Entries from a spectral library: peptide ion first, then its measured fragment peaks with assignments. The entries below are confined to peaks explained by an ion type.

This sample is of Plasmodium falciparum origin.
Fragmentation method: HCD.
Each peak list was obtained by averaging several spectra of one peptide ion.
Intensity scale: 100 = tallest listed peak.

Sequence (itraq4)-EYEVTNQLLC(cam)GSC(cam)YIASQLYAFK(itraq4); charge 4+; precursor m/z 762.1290
133.043 19 immonium C(cam)
136.076 68 immonium Y
145.109 15 tag ion
198.088 11 internal TN-H2O
201.124 8 internal VT
216.098 27 internal TN
218.060 9 internal C(cam)G
243.109 12 internal NQ
249.160 11 internal YI-CO
274.123 6 internal LC(cam)
274.152 13 b1
277.155 9 internal YI
287.081 16 internal C(cam)GS-H2O
291.215 100 y1
296.107 10 internal C(cam)Y-CO
305.092 17 internal C(cam)GS
324.101 10 internal C(cam)Y
329.182 6 internal SQL
344.157 7 internal TNQ
437.217 11 b2
438.284 78 y2
509.321 67 y3
538.264 8 a3
566.260 72 b3
637.333 7 a4
665.328 69 b4
672.385 65 y4
748.365 26 b5-H2O
766.376 22 b5
785.471 24 y5
862.408 7 b6-H2O
880.418 17 b6
913.528 6 y6
991.453 8 b7-NH3
1000.560 13 y7
1008.477 41 b7
1071.598 19 y8
1121.562 14 b8
1234.648 7 b9
Certainty: very high, 99%